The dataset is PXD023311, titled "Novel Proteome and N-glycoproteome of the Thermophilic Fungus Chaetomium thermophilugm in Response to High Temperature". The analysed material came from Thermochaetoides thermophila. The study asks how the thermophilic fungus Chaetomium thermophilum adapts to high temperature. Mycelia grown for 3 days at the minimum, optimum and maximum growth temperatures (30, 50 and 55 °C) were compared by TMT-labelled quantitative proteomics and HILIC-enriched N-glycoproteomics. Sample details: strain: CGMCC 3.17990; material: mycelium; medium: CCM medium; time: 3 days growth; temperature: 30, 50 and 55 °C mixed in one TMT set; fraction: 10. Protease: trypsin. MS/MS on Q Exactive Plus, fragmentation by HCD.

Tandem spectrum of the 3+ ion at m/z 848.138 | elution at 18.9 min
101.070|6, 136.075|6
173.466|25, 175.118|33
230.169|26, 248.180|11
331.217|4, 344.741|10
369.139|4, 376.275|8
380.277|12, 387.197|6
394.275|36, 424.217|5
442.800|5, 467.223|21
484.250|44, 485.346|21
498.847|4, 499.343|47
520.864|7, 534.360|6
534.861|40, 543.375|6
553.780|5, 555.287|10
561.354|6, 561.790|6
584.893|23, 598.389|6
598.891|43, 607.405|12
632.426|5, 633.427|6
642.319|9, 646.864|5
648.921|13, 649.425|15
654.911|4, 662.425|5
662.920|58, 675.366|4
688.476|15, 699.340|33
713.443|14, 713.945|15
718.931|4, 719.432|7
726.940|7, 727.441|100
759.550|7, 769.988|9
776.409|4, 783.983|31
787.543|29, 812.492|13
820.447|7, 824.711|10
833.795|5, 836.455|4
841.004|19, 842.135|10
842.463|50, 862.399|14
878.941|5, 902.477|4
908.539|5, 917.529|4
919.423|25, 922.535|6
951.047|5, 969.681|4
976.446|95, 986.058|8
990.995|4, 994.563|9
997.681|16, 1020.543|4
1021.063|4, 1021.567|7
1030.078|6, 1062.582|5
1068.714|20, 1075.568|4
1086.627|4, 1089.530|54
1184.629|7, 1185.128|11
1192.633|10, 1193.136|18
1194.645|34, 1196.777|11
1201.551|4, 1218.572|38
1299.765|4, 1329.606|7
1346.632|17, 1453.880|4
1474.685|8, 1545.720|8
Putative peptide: (+229.16)-TK(+229.16)VPLAQQELGGYGSAPPDR
Est. probability: 0.99
PTMs: a TMT 6/10/11-plex tag on the N-terminus and a TMT 6/10/11-plex tag on K2 | Chemical formula: C107[13C]8H186N28[15N]2O34 | Calculated monoisotopic mass: 2541.3957 Da | Bond coverage: 18 of 19 | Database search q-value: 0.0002 | From protein: non-specific serine/threonine protein kinase (CTHT_0023350, G0S4S4) | Position in protein: 384-403 | Taxon: Chaetomium thermophilum | Observed mass: 2541.392 Da | Residues the ladder does not order: P18-D19
Ion assignments: 101.070 [immonium Q] | 136.075 [immonium Y] | 175.118 [y1] | 230.169 [cleaved tag] | 331.217 [b1] | 344.741 [b2++] | 387.197 [y3] | 394.275 [b3++] | 442.800 [b4++] | 467.223 [y4-NH3] | 484.250 [y4] | 499.343 [b5++] | 534.861 [b6++] | 555.287 [y5] | 598.891 [b7++] | 642.319 [y6] | 662.920 [b8++] | 688.476 [b2] | 699.340 [y7] | 718.931 [b9-NH3++] | 719.432 [b9-NH3++ M+1] | 727.441 [b9++] | 759.550 [a3] | 783.983 [b10++] | 787.543 [b3] | 812.492 [b11++] | 841.004 [b12++] | 842.135 [p-H2O+++] | 842.463 [p-NH3+++] | 862.399 [y8] | 919.423 [y9] | 922.535 [b13++] | 951.047 [b14++] | 969.681 [a5] | 976.446 [y10] | 986.058 [b15-NH3++] | 994.563 [b15++] | 997.681 [b5] | 1021.567 [b16-NH3++] | 1030.078 [b16++] | 1068.714 [b6] | 1089.530 [y11] | 1196.777 [b7] | 1201.551 [y12-NH3] | 1218.572 [y12] | 1329.606 [y13-NH3] | 1346.632 [y13] | 1453.880 [b9] | 1474.685 [y14] | 1545.720 [y15]